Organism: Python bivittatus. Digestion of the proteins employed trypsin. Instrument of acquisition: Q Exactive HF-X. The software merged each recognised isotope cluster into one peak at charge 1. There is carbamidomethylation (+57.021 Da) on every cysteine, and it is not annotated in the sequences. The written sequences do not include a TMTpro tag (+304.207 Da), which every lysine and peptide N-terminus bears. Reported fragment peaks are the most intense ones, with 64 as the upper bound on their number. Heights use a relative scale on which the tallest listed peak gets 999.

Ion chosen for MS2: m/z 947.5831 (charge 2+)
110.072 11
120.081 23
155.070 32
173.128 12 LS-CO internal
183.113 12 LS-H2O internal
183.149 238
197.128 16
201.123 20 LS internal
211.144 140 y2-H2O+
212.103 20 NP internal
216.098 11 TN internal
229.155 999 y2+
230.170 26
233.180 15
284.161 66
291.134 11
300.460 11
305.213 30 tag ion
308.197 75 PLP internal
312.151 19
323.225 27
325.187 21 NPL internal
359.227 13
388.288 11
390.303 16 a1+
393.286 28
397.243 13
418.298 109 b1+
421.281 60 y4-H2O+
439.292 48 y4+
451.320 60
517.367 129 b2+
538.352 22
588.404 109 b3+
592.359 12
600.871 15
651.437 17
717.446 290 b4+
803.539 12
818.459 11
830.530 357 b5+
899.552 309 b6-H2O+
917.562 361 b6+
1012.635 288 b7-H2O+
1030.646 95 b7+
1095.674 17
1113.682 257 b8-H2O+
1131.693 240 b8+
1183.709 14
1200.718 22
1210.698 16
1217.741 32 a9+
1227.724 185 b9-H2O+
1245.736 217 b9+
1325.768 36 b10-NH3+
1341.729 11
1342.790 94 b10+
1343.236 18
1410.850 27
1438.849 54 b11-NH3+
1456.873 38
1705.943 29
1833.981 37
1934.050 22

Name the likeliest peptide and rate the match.
LVAELSLTNPLPIPL [confident, 99%]

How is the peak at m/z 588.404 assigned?
m/z 588.404 is identified as b3+, representing the first 3 residues (LVA), charge 1+.

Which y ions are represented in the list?
y2 and y4.

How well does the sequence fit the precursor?
Calculation gives m/z 947.5828, hence an error of +0.3 ppm.